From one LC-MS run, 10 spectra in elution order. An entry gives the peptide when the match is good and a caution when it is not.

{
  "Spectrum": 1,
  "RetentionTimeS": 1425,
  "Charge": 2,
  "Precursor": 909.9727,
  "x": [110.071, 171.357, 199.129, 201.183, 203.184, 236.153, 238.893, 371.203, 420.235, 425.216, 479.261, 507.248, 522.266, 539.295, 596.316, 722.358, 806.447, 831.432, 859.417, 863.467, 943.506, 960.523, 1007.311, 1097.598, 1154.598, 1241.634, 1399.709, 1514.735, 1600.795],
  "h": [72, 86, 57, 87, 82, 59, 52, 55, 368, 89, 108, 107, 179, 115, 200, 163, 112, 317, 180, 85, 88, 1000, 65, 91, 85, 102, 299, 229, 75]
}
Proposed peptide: (itraq8)-DGTSGHPGPIGPP(ox)GPR 70%
Measured neutral mass: 1817.931 Da
Peak identities:
110.071 immonium H
420.235 b1
425.216 y4-NH3
507.248 b8++
522.266 y5-NH3
539.295 y5
596.316 y6
722.358 b5
806.447 y8
859.417 b6
863.467 y9
943.506 y10-NH3
960.523 y10
1097.598 y11
1154.598 y12
1241.634 y13
1399.709 y15

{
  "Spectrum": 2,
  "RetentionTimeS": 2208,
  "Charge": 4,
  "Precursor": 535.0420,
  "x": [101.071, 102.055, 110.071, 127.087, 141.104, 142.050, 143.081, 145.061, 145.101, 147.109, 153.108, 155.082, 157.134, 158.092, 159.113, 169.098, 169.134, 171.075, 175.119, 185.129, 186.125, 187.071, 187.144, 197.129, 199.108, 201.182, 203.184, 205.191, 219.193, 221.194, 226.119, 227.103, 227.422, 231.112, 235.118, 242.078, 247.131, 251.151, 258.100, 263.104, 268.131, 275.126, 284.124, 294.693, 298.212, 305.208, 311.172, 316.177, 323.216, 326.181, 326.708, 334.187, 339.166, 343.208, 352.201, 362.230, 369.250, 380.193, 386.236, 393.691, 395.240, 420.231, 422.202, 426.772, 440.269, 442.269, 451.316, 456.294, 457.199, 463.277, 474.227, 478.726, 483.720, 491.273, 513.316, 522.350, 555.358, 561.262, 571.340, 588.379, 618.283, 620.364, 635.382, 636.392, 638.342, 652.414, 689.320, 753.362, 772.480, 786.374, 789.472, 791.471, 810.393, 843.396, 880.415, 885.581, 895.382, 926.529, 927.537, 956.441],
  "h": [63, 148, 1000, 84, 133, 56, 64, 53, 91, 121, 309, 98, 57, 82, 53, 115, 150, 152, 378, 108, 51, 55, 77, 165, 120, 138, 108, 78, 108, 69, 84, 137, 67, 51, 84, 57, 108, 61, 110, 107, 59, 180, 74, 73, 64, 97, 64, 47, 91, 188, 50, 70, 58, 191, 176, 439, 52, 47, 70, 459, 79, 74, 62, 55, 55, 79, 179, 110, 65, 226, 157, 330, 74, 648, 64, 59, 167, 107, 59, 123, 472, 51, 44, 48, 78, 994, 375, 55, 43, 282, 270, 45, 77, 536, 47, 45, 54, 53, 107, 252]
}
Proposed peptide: (itraq8)-GEFDGSVTLHHPVLPAR selected as M+1 99%
Calculated monoisotopic mass: 2135.1430 Da | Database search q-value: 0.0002 | Measured neutral mass: 2136.139 Da (M+1 peak)
Peak identities:
102.055 immonium E
110.071 immonium H
158.092 y1-NH3
175.119 y1
326.181 y3-NH3
326.708 y6++
334.187 int HPV
343.208 y3
362.230 b1
395.240 y7++
456.294 y4
463.277 a2
491.273 b2
555.358 y5
620.364 y11++
635.382 y6-NH3
638.342 b3
652.414 y6
753.362 b4
789.472 y7
810.393 b5
926.529 y8
927.537 y8 isotope

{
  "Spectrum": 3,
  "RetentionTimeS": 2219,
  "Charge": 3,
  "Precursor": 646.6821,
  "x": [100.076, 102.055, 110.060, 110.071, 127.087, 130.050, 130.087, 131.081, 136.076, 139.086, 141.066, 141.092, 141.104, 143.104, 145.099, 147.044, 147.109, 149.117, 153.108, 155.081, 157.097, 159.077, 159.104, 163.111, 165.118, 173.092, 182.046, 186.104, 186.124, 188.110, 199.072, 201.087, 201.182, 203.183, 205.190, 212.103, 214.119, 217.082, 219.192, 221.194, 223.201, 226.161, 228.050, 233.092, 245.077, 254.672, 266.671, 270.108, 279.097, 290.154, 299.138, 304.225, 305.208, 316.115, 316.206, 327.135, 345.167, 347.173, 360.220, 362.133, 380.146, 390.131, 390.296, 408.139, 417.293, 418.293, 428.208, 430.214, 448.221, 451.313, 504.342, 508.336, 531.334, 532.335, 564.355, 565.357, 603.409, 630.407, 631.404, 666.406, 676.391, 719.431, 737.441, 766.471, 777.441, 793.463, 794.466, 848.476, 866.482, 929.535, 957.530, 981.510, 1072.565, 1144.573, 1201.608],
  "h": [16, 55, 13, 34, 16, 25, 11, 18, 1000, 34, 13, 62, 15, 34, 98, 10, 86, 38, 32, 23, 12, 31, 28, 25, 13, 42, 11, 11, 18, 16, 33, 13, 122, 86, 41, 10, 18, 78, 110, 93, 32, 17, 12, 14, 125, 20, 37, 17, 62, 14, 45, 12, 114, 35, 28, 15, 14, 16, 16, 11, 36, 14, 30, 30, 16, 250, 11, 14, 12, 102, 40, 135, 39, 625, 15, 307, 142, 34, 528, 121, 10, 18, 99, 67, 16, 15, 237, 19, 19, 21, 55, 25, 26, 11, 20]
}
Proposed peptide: (itraq8)-INVYYN(deam)EATGGK(itraq8) 99%
Calculated monoisotopic mass: 1937.0356 Da | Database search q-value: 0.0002 | Species: Capra hircus | Measured neutral mass: 1937.024 Da
Peak identities:
102.055 immonium E
131.081 int TG-CO
136.076 immonium Y
141.066 int TG-H2O
155.081 int AT-H2O
159.077 int TG
173.092 int AT
186.124 int NV-CO
201.087 int EA
214.119 int NV
217.082 int N(deam)E-CO
226.161 y1++
245.077 int N(deam)E
254.672 y2++
279.097 int YN(deam)
299.138 int YY-CO
305.208 cleaved tag
316.115 int N(deam)EA
327.135 int YY
360.220 y5-H2O++
390.296 a1
408.139 int YN(deam)E
418.293 b1
451.313 y1
504.342 a2
508.336 y2
532.335 b2
565.357 y3
603.409 a3
631.404 b3
666.406 y4
719.431 y5-H2O
737.441 y5
766.471 a4
777.441 b4-NH3
794.466 b4
848.476 y6-H2O
866.482 y6
929.535 a5
957.530 b5
981.510 y7
1072.565 b6
1144.573 y8
1201.608 b7

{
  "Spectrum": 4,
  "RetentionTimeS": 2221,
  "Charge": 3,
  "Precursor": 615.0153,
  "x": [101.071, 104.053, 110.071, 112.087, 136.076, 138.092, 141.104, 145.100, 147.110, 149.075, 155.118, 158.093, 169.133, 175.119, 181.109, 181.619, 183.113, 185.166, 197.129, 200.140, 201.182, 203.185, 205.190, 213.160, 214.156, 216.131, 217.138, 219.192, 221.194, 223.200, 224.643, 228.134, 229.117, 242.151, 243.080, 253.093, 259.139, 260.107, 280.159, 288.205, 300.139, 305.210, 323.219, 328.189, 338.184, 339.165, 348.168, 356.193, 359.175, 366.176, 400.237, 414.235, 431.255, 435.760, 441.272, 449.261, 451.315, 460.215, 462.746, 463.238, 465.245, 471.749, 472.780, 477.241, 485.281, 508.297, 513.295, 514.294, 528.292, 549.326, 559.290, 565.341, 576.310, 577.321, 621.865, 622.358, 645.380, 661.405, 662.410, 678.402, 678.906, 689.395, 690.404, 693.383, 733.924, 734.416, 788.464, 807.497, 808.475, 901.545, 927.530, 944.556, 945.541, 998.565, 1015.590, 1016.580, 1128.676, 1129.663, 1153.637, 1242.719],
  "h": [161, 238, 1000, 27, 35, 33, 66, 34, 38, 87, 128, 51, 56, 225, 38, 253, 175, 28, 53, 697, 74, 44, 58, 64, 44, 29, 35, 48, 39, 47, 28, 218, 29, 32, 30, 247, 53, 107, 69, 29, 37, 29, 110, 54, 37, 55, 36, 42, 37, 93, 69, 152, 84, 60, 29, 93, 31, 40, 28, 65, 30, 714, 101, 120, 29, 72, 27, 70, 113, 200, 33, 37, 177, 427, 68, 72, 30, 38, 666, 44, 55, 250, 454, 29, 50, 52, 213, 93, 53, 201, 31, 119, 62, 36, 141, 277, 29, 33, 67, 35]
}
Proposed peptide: no confident match
Measured neutral mass: 1842.024 Da

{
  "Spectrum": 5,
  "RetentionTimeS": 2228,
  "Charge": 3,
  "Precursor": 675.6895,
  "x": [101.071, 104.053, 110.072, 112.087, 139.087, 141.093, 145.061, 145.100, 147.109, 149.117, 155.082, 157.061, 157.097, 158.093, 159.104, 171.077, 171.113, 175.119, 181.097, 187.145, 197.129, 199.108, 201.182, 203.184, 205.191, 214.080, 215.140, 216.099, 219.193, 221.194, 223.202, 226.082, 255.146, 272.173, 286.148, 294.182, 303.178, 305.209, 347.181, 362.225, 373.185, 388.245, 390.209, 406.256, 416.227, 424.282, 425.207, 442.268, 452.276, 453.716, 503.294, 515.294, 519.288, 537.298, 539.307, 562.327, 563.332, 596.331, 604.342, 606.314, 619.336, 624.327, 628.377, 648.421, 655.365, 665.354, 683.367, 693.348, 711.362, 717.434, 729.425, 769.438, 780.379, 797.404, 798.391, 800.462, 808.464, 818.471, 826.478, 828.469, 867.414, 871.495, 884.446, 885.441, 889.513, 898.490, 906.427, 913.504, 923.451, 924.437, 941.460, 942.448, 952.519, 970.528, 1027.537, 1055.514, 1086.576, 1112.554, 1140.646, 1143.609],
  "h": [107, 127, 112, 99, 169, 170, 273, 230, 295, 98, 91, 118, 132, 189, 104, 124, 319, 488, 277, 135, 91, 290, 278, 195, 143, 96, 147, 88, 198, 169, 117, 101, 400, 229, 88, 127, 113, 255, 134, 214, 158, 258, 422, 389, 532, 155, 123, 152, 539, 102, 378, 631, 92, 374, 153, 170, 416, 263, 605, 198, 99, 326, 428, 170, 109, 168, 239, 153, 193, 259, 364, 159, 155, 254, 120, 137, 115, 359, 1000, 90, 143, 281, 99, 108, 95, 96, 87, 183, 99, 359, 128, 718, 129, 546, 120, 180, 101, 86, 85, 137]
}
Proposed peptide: (itraq8)-TMSSSSGLGSPTIVGSPR 99%
Calculated monoisotopic mass: 2024.0515 Da | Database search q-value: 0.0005 | Measured neutral mass: 2024.047 Da | Specificity: one end was not made by the enzyme
Peak identities:
104.053 immonium M
112.087 immonium R-NH3
145.061 int SG
157.097 int VG
158.093 y1-NH3
171.113 int GL
175.119 y1
181.097 int PT-H2O
187.145 int TI-CO
197.129 int TI-H2O
199.108 int PT
215.140 int TI
255.146 y2-NH3
272.173 y2
406.256 b1
416.227 y4
515.294 y5
519.288 b2-H2O
537.298 b2
596.331 a3
606.314 b3-H2O
624.327 b3
628.377 y6
683.367 a4
693.348 b4-H2O
711.362 b4
729.425 y7
780.379 b5-H2O
798.391 b5
808.464 y8-H2O
826.478 y8
867.414 b6-H2O
885.441 b6
913.504 y9
924.437 b7-H2O
942.448 b7
952.519 y10-H2O
970.528 y10
1027.537 a8
1055.514 b8
1112.554 b9
1140.646 y12

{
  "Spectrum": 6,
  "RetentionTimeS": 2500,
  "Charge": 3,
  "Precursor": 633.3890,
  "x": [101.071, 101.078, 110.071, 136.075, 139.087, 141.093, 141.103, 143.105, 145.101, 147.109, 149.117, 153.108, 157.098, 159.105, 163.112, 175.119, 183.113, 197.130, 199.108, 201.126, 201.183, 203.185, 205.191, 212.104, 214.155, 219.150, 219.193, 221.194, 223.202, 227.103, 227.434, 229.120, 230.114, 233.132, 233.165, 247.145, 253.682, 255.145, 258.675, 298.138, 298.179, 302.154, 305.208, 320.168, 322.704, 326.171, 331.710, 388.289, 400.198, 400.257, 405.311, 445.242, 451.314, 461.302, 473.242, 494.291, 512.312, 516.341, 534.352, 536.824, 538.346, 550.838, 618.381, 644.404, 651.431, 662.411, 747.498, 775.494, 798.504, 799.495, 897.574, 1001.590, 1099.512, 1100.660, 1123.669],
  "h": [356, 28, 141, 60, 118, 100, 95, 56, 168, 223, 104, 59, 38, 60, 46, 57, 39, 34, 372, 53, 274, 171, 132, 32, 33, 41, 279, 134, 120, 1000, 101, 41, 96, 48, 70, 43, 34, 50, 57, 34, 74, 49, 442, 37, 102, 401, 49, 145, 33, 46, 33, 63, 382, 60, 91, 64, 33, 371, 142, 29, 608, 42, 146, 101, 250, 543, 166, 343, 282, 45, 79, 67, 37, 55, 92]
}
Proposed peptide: K(itraq8)TQIPEVFLSK(itraq8) 98%
Calculated monoisotopic mass: 1897.1498 Da | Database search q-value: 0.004 | Species: Capra hircus | Measured neutral mass: 1897.145 Da
Peak identities:
101.071 immonium Q
258.675 b2-H2O++
322.704 b3-H2O++
326.171 int PEV
331.710 b3++
405.311 a1
451.314 y1
516.341 b2-H2O
534.352 b2
538.346 y2
550.838 b7++
644.404 b3-H2O
651.431 y3
662.411 b3
747.498 a4
775.494 b4
798.504 y4
897.574 y5
1001.590 b6
1100.660 b7
1123.669 y7

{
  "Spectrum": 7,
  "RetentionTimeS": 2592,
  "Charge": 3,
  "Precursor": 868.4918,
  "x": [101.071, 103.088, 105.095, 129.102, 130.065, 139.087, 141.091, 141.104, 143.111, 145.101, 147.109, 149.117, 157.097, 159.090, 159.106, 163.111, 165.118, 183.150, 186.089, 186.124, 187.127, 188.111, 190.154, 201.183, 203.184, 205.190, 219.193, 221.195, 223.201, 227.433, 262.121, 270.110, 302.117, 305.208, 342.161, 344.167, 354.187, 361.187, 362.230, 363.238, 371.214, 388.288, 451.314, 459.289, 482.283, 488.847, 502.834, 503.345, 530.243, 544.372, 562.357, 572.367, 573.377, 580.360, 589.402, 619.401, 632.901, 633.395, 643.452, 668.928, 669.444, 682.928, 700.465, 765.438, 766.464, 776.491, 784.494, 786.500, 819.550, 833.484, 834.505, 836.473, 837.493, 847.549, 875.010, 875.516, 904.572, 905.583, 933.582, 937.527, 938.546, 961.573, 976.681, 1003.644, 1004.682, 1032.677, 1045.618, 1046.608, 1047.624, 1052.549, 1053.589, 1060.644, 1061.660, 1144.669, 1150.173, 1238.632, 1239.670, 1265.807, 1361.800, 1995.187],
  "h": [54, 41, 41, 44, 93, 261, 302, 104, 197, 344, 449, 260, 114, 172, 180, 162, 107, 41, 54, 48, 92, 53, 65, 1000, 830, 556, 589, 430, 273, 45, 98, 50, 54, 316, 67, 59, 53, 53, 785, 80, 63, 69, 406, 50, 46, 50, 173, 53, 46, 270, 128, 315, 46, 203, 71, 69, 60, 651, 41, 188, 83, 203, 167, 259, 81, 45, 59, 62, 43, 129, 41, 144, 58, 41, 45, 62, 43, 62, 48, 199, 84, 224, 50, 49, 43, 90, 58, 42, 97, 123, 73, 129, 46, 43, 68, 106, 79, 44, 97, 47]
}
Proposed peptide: (itraq8)-GPIK(itraq8)FNVWDTAGQEK(itraq8) selected as M+1 99%
Calculated monoisotopic mass: 2601.4683 Da | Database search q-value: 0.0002 | Measured neutral mass: 2602.454 Da (M+1 peak)
Peak identities:
101.071 immonium Q
159.090 immonium W
361.187 int FNV
362.230 b1
451.314 y1
459.289 b2
502.834 b4++
544.372 a3
562.357 y2-H2O
572.367 b3
580.360 y2
633.395 b6++
682.928 b7++
765.438 y4
833.484 b9++
836.473 y5
875.010 b10-H2O++
875.516 b10-H2O++ isotope
937.527 y6
976.681 a4
1004.682 b4
1052.549 y7
1238.632 y8
1265.807 b6

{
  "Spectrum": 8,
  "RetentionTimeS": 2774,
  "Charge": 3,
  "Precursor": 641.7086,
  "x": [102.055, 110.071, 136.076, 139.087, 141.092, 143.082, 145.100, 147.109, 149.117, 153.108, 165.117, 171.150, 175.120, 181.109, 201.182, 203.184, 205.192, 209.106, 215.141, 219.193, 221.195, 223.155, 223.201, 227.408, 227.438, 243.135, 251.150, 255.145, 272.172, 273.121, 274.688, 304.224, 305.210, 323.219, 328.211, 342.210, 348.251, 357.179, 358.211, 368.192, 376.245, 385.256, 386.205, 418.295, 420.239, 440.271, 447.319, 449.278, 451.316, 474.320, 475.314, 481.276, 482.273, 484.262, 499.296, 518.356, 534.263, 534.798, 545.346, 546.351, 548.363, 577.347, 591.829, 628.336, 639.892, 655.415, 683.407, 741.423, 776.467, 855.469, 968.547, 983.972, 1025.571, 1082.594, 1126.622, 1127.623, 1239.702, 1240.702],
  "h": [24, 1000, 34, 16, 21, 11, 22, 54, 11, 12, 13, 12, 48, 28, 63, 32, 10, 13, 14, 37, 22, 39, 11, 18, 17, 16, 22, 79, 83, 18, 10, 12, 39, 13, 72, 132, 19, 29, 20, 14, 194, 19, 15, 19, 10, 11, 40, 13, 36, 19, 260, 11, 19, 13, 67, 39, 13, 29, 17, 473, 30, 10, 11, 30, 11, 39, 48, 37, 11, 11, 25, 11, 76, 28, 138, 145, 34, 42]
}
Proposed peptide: (itraq8)-AVAHITGGGLLENIPR selected as M+1 99%
Calculated monoisotopic mass: 1921.1052 Da | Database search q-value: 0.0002 | Species: Capra hircus | Measured neutral mass: 1922.104 Da (M+1 peak)
Peak identities:
102.055 immonium E
110.071 immonium H
175.120 y1
215.141 int IT
223.155 int HI-CO
243.135 int LE
251.150 int HI
255.145 y2-NH3
272.172 y2
305.210 cleaved tag
342.210 b4++
348.251 a1
376.245 b1
385.256 y3
440.271 b6-H2O++
447.319 a2
449.278 b6++
475.314 b2
482.273 y4-NH3
499.296 y4
518.356 a3
534.798 b9++
546.351 b3
628.336 y5
655.415 a4
683.407 b4
741.423 y6
968.547 y9
1025.571 y10
1126.622 y11
1127.623 y11 isotope
1239.702 y12
1240.702 y12 isotope

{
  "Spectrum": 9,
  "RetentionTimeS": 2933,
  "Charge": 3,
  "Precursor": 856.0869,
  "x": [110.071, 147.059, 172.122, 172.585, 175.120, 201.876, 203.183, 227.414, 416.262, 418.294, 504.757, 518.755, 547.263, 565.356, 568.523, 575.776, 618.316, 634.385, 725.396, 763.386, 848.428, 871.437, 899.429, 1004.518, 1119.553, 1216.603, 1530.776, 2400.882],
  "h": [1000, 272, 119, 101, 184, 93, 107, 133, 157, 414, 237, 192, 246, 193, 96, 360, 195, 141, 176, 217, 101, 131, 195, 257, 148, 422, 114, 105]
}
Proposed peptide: (itraq8)-IFC(cam)C(pam)HGGLSPDLQSMEQIR 90%
Calculated monoisotopic mass: 2565.2445 Da | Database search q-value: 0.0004 | Measured neutral mass: 2565.239 Da
Peak identities:
110.071 immonium H
175.120 y1
416.262 y3
418.294 b1
518.755 b5++
547.263 b6++
565.356 b2
575.776 b7++
725.396 b3
763.386 y6
899.429 b4
1004.518 y8
1119.553 y9
1216.603 y10
1530.776 y14

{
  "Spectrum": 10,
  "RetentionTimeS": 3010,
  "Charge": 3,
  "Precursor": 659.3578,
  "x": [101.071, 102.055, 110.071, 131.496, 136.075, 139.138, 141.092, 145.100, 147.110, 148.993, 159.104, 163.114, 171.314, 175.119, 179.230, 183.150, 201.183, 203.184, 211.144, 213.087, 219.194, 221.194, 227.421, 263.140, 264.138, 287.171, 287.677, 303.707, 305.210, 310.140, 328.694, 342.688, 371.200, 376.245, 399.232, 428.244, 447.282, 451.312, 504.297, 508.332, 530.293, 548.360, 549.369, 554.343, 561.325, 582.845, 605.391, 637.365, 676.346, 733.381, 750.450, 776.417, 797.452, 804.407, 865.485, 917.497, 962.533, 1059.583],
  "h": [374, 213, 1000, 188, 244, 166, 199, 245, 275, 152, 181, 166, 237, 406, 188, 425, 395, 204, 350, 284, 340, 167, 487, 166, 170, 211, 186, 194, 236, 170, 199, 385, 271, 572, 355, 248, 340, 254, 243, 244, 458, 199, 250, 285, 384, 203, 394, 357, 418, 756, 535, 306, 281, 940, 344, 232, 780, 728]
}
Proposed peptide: (itraq8)-AANN(deam)GALPPDLSYIVR 98%
Calculated monoisotopic mass: 1975.0681 Da | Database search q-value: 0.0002 | Measured neutral mass: 1975.052 Da
Peak identities:
136.075 immonium Y
175.119 y1
305.210 cleaved tag
310.140 int PPD
376.245 b1
447.282 b2
530.293 y9++
561.325 b3
637.365 y5
676.346 b4
733.381 b5
750.450 y6
776.417 a6
804.407 b6
865.485 y7
917.497 b7
962.533 y8
1059.583 y9

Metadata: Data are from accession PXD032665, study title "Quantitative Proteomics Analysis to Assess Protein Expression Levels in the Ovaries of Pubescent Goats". Material from Capra hircus was analysed. Conditions of this sample: strain: Anhui white goat; material: ovary; itraq mix: prepubertal and pubertal ovaries. Proteolysis was carried out with trypsin. What were the spectra measured on? Q Exactive HF.